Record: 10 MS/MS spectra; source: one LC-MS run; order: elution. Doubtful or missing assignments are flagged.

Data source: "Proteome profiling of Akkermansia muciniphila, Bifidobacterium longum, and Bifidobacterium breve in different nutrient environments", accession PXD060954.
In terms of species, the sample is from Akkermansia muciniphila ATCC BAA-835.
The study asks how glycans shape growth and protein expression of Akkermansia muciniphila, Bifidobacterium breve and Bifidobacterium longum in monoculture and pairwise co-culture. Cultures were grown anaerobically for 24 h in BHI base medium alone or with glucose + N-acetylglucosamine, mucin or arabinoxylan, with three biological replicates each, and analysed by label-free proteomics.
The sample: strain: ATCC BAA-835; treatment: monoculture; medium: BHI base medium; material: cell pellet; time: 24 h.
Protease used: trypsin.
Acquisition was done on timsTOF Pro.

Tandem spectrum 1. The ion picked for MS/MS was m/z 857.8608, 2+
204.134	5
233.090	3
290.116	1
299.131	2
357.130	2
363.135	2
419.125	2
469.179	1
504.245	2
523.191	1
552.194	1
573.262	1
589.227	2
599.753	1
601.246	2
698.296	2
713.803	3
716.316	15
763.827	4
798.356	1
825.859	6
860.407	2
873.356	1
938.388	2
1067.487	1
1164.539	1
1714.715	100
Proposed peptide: GMTM[+15.9949]NPVDHPN[+0.9840]GGGEGK
ID confidence: 0.85
Other candidates: nothing close
Molecular formula: C68H107N21O27S2; Precursor error: -0.9 ppm; Backbone bonds with an ion: 7 of 16; Observed mass: 1713.707 Da
Fragment assignments:
* 204.134 = y2
* 504.245 = y6
* 716.316 = y8
* 1067.487 = y11
* 1164.539 = y12
* 763.827 = y15++
* 290.116 = b3
* 601.246 = y7-H2O
* 825.859 = p-CH4SO++
* 1714.715 = p

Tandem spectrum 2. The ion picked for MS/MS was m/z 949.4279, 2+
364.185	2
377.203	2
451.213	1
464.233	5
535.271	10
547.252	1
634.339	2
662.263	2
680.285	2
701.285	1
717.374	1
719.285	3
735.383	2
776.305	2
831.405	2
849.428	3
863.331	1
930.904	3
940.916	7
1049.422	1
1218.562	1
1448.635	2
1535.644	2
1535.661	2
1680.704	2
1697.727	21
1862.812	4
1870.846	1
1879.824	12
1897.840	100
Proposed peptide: TVYSNDGGS[-18.0106]WNTVASTEK
ID confidence: 0.50
Other candidates: TVYSND[-18.0106]GGSWNTVASTEK, 0.10
These differ only in where the modification sits.
Observed mass: 1896.841 Da
Fragment assignments for the first candidate:
* 377.203 = y3
* 464.233 = y4
* 535.271 = y5
* 634.339 = y6
* 735.383 = y7
* 849.428 = y8
* 1218.562 = y12
* 1697.727 = y16
* 364.185 = b3
* 451.213 = b4
* 680.285 = b6
* 1049.422 = b10
* 717.374 = y7-H2O
* 831.405 = y8-H2O
* 1680.704 = y16-NH3
* 547.252 = b5-H2O
* 719.285 = b7-H2O
* 776.305 = b8-H2O
* 940.916 = p-NH3++
* 1897.840 = p

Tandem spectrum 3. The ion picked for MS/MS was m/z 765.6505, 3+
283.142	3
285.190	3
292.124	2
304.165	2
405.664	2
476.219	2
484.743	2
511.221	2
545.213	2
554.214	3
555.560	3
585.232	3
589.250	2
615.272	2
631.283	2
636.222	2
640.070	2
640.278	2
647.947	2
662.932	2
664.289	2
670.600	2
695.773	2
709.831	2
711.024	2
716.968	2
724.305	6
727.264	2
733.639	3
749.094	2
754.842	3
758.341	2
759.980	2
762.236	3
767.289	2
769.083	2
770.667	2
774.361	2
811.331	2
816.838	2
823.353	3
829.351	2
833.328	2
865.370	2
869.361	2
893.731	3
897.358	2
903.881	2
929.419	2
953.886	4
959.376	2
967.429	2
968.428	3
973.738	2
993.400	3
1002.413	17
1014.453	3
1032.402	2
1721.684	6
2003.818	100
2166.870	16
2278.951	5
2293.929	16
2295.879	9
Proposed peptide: GAYPNAGPIEW[+31.9898]DSEM[+15.9949]HGMER
ID confidence: 0.25
Other candidates: GAYPNAGPIEW[+31.9898]DSEMHGM[+15.9949]ER, 0.10
These differ only in where the modification sits.
Observed mass: 2293.930 Da
Fragment assignments for the first candidate:
* 304.165 = y2
* 554.214 = y9++
* 1721.684 = y14
* 953.886 = y16++
* 2003.818 = y17
* 1002.413 = y17++
* 2166.870 = y18
* 292.124 = b3
* 631.283 = b7
* 545.213 = y9-H2O++
* 993.400 = y17-H2O++
* 759.980 = p-NH3+++
* 283.142 = int PNA

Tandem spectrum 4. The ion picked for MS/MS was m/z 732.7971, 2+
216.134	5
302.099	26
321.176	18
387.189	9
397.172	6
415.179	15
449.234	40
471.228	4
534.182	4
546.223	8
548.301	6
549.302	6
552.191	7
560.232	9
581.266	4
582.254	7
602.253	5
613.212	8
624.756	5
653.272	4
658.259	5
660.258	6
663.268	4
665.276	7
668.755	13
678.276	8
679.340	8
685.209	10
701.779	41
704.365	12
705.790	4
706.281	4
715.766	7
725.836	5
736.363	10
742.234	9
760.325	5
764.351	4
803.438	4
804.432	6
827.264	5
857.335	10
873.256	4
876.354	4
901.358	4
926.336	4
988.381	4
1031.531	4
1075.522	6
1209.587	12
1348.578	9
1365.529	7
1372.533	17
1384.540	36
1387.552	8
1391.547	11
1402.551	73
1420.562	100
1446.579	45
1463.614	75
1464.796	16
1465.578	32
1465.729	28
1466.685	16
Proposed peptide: DGEIMDTMVGASSK with an aluminium ion in place of three protons (+23.958 Da); the site is not settled
ID confidence: 0.90
Other candidates: nothing close
Observed mass: 1463.580 Da
Fragment assignments:
* 321.176 = y3
* 449.234 = y5
* 548.301 = y6
* 679.340 = y7
* 582.254 = y11++
* 302.099 = b3
* 415.179 = b4
* 546.223 = b5
* 685.209 = b6
* 216.134 = y2-H2O
* 901.358 = y9-H2O
* 397.172 = b4-H2O
* 387.189 = a4

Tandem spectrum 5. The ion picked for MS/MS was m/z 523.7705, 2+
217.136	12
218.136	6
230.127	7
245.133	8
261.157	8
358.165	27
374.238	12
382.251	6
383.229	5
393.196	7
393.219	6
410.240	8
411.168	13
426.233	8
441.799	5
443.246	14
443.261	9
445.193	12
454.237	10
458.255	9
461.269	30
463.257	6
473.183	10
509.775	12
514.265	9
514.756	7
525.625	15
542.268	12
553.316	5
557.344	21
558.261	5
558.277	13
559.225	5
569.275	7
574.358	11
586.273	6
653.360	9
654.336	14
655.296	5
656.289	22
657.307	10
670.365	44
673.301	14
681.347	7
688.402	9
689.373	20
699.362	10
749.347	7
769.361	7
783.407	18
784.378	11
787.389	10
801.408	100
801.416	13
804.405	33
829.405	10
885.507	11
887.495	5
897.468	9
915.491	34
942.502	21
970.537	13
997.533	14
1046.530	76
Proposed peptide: MLMN[-17.0265]LSINK
ID confidence: 0.35
Other candidates: MLMN[-17.0265]ISINK, 0.35
Mass alone cannot separate the I and L versions.
Observed mass: 1045.526 Da
Fragment assignments for the first candidate:
* 261.157 = y2
* 374.238 = y3
* 461.269 = y4
* 574.358 = y5
* 915.491 = y8
* 458.255 = y8++
* 245.133 = b2
* 473.183 = b4
* 586.273 = b5
* 673.301 = b6
* 443.261 = y4-H2O
* 653.360 = y6-H2O
* 654.336 = y6-NH3
* 393.196 = y7-NH3++
* 358.165 = b3-H2O
* 655.296 = b6-H2O
* 656.289 = b6-NH3
* 769.361 = b7-NH3
* 217.136 = a2
* 445.193 = a4
* 558.277 = a5
* 1046.530 = p

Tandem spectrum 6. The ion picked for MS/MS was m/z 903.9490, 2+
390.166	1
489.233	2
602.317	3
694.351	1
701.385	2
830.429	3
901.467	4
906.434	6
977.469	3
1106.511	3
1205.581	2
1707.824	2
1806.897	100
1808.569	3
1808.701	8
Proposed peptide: VPYEIVEAPN[+0.9840]GDAYIR
ID confidence: 0.90
Other candidates: nothing close
Molecular formula: C82H123N19O27; Precursor error: -0.1 ppm; Backbone bonds with an ion: 7 of 15; Observed mass: 1805.883 Da
Fragment assignments:
* 694.351 = y6
* 906.434 = y8
* 977.469 = y9
* 1106.511 = y10
* 1205.581 = y11
* 1707.824 = y15
* 489.233 = b4
* 602.317 = b5
* 701.385 = b6
* 830.429 = b7
* 901.467 = b8
* 1806.897 = p
* 390.166 = int PYE

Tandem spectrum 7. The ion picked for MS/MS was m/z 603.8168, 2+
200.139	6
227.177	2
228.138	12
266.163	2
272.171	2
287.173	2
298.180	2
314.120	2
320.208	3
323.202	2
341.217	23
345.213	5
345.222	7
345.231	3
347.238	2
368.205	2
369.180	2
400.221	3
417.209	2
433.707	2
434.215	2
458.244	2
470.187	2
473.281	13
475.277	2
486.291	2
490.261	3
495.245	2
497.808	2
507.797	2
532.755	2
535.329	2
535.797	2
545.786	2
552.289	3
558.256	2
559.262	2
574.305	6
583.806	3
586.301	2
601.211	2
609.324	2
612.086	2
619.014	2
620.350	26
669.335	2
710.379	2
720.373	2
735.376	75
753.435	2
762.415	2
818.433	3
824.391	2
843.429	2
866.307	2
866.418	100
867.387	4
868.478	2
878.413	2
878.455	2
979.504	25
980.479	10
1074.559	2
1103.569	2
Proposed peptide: NLIMN[+0.9840]FQGLR
ID confidence: 0.99
Other candidates: nothing close
Molecular formula: C53H87N15O15S; Precursor error: -3.0 ppm; Backbone bonds with an ion: 6 of 9; Observed mass: 1205.619 Da
Fragment assignments:
* 345.222 = y3
* 473.281 = y4
* 620.350 = y5
* 735.376 = y6
* 866.418 = y7
* 433.707 = y7++
* 979.504 = y8
* 490.261 = y8++
* 228.138 = b2
* 341.217 = b3
* 323.202 = b3-H2O
* 200.139 = a2
* 227.177 = int LI

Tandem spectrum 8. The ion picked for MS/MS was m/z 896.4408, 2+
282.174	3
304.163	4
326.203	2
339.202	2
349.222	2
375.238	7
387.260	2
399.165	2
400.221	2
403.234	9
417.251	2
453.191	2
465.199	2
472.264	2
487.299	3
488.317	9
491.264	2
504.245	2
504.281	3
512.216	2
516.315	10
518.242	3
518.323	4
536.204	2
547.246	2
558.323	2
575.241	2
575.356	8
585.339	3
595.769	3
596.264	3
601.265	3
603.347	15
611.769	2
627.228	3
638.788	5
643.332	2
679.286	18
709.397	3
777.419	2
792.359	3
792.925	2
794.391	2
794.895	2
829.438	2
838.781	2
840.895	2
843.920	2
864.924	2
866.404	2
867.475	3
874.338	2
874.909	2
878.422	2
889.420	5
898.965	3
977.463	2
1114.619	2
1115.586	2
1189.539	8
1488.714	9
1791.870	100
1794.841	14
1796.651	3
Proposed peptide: FGVVLSPDGGALPEM[+15.9949]MR
ID confidence: 0.50
Other candidates: FGVVLSPDGGALPEMM[+15.9949]R, 0.50
These differ only in where the modification sits.
Observed mass: 1790.867 Da
Fragment assignments for the first candidate:
* 453.191 = y3
* 679.286 = y5
* 792.359 = y6
* 977.463 = y9
* 1189.539 = y11
* 638.788 = y12++
* 1488.714 = y14
* 794.391 = y15++
* 304.163 = b3
* 403.234 = b4
* 516.315 = b5
* 603.347 = b6
* 585.339 = b6-H2O
* 375.238 = a4
* 488.317 = a5
* 575.356 = a6
* 1791.870 = p
* 339.202 = int GALP
* 794.895 = y15++ 13C

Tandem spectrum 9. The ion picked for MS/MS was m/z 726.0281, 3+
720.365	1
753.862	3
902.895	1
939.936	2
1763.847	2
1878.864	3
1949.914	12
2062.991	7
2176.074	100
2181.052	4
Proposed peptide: ILADSGIAIIPADNLDEAAQK, carrying a calcium ion in place of two protons (+37.947 Da) at an undetermined site
ID confidence: 0.40
Other candidates: nothing close
Observed mass: 2175.062 Da
Fragment assignments:
* 753.862 = y14++
* 1763.847 = y17
* 1878.864 = y18
* 939.936 = y18++
* 1949.914 = y19
* 2062.991 = y20
* 720.365 = p-NH3+++
* 2176.074 = p

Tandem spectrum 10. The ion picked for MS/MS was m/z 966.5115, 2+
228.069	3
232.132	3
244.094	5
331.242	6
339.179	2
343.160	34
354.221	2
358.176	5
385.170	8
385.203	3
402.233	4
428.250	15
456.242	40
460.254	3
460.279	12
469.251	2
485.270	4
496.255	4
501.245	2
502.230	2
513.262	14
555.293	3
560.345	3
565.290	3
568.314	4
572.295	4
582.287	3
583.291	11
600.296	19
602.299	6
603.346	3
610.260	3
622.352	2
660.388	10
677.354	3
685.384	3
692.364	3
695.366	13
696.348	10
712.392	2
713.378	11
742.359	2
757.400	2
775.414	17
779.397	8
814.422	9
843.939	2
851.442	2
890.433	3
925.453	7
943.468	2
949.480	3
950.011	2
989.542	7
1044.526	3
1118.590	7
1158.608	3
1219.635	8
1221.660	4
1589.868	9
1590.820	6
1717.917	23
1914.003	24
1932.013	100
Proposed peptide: VN[+0.9840]QIGSLTETLDTVELAK
ID confidence: 0.95
Other candidates: nothing close
Molecular formula: C83H142N20O32; Precursor error: -0.8 ppm; Backbone bonds with an ion: 12 of 17; Observed mass: 1931.008 Da
Fragment assignments:
* 460.279 = y4
* 660.388 = y6
* 775.414 = y7
* 989.542 = y9
* 1118.590 = y10
* 1219.635 = y11
* 1589.868 = y15
* 1717.917 = y16
* 343.160 = b3
* 456.242 = b4
* 513.262 = b5
* 600.296 = b6
* 713.378 = b7
* 814.422 = b8
* 943.468 = b9
* 1044.526 = b10
* 757.400 = y7-H2O
* 582.287 = b6-H2O
* 695.366 = b7-H2O
* 696.348 = b7-NH3
* 925.453 = b9-H2O
* 428.250 = a4
* 485.270 = a5
* 685.384 = a7
* 1932.013 = p